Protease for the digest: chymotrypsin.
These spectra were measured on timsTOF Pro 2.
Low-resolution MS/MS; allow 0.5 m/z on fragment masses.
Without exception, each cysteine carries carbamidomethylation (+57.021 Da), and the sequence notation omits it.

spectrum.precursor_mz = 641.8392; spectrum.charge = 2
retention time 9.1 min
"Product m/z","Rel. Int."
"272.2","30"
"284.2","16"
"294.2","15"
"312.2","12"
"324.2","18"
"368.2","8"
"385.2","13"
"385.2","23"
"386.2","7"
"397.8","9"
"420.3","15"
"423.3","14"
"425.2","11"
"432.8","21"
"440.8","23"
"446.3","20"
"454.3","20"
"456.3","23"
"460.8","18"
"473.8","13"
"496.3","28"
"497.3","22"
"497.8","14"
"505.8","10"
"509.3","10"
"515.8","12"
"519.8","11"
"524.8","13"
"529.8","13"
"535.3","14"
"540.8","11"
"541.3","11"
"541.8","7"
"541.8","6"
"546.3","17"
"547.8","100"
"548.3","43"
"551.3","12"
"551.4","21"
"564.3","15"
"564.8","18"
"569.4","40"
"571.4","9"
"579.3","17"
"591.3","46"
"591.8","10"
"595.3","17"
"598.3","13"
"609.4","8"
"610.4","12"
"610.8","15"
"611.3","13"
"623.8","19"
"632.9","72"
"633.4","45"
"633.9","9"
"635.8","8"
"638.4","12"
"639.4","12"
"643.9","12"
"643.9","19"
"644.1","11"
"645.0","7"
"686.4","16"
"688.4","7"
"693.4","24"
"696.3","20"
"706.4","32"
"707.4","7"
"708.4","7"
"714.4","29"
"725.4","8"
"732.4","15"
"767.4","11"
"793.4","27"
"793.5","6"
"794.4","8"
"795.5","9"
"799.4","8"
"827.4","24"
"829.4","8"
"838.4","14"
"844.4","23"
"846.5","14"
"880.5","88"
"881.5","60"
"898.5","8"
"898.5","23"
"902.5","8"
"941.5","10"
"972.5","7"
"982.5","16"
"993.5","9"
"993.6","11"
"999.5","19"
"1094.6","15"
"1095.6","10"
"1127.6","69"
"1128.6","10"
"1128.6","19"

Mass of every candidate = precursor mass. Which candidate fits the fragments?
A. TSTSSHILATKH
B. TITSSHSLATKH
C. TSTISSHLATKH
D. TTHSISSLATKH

C fits best. Matched ions (b and y): 15 for A, 14 for B, 19 for C and 12 for D.

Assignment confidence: high
Explained peaks: b(3)-H2O at 272.2, y(2) at 284.2, y(3)-NH3 at 368.2, y(3) or b(4)-H2O at 385.2, y(4) at 456.3, y(10)^2+ at 547.8, y(5)-H2O at 551.4, y(5) at 569.4, y(11)^2+ at 591.3, precursor-H2O^2+ at 632.9, y(6)-H2O at 688.4, b(7)-H2O at 696.3, y(6) at 706.4, y(6) M+1 at 707.4, b(7) at 714.4, y(7) at 793.4, a(8) at 799.4, b(8) at 827.4, y(8) at 880.5, y(8) M+1 at 881.5, b(9) at 898.5, y(9) at 993.6, b(10) at 999.5, y(10) at 1094.6, y(10) M+1 at 1095.6, b(11) at 1127.6, b(11) M+1 at 1128.6